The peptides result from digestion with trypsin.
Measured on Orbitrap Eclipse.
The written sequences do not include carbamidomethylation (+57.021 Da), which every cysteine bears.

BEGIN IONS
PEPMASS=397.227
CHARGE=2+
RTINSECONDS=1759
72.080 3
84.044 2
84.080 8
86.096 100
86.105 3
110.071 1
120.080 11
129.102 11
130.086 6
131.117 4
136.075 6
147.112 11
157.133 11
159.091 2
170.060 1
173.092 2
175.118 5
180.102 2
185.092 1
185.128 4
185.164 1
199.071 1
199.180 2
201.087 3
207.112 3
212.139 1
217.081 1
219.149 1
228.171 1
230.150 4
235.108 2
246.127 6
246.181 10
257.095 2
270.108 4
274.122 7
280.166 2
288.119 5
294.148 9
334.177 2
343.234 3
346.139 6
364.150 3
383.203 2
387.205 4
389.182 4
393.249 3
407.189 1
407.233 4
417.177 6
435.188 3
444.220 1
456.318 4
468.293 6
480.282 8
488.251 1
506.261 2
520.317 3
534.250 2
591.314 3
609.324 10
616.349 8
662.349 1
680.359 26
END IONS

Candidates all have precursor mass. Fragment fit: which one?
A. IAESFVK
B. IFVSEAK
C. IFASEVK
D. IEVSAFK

Answer: A
The matched b and y ions number 7 for A, 2 for B, 3 for C and 2 for D.

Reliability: 99%
Peak labels: {"immonium L/I": 86.10, "y(6)": 680.36, "immonium F": 120.08, "y(1)-H2O": 129.10, "a(2)": 157.13, "y(1)": 147.11, "y(2)": 246.18, "y(5)": 609.32, "y(4)": 480.28, "immonium K-NH3": 84.08, "internal-ESF-H2O": 346.14, "y(1)-NH3": 130.09, "internal-AES": 288.12, "b(2)": 185.13, "internal-AES-H2O": 270.11, "y(3)": 393.25, "immonium V": 72.08, "internal-ESF": 364.15, "internal-AE": 201.09, "y(5)-H2O": 591.31, "internal-SF-CO": 207.11, "internal-AESF": 435.19, "immonium E-H2O": 84.04, "internal-SF": 235.11, "internal-AE-CO": 173.09, "internal-SFV": 334.18, "internal-ES-H2O": 199.07, "y(2)-H2O": 228.17, "internal-ES": 217.08, "y(6)-H2O": 662.35}